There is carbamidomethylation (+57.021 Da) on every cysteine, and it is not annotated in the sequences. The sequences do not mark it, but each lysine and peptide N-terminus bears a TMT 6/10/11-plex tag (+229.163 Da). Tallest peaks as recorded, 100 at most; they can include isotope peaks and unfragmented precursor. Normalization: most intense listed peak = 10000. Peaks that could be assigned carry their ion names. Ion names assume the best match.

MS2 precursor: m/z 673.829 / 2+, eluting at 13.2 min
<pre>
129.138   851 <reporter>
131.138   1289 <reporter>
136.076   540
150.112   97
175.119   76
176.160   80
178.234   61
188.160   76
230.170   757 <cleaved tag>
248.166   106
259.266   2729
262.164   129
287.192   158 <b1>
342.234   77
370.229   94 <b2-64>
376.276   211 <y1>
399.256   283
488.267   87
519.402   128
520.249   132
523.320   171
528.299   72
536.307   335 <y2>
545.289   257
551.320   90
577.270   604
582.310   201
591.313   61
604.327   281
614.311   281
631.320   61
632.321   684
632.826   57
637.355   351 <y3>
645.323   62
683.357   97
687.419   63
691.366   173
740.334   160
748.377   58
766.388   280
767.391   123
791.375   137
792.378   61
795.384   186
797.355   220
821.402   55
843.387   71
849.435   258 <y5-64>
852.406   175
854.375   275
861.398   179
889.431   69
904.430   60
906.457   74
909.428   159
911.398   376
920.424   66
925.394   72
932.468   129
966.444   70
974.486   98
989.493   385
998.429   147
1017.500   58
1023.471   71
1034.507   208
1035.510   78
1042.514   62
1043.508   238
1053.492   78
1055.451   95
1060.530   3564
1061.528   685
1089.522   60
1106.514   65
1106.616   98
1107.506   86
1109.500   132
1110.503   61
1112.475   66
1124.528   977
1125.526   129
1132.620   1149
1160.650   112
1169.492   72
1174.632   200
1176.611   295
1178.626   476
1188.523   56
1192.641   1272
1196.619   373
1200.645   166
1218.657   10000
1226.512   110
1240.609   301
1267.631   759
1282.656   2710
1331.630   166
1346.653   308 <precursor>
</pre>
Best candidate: GM(ox)M(ox)ETCK (90%)
Mods: oxidation on M2 and oxidation on M3
Calculated mass: 1345.6446 Da
Explained intensity: 11%
Bonds covered: 4 of 6
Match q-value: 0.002
Protein's organism: Bacillus subtilis
Residues the ladder does not order: M2-E4
Apparently also in the isolation window: GGSGGSYGGGGSGGGYGGGSGSR, charge 3, m/z 674.30; its peaks: 175.12 is y1 | 488.27 is b4 | 520.25 is y6 | 545.29 is b5 | 577.27 is y7 | 632.32 is b6 | 740.33 is y8 | 795.38 is b7 | 797.36 is y9 | 852.41 is b8 | 854.38 is y10 | 909.43 is b9 | 911.40 is y11 | 966.44 is b10 | 998.43 is y12 | 1023.47 is b11 | 1055.45 is y13 | 1110.50 is b12 | 1112.48 is y14 | 1169.49 is y15 | 1226.51 is y16

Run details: Sample species: Bacillus subtilis PY79. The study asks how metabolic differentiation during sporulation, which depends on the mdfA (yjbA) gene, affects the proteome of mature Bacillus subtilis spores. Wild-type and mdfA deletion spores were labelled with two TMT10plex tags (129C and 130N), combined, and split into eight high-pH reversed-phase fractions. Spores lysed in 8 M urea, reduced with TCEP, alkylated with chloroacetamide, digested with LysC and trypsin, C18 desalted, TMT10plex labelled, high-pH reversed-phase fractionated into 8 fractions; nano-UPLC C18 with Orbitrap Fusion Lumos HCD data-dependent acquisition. Sample details: strain: PY79; material: mature spores; extract: high pH reversed-phase peptide fraction; fraction: 2. Protein digestion was performed with trypsin.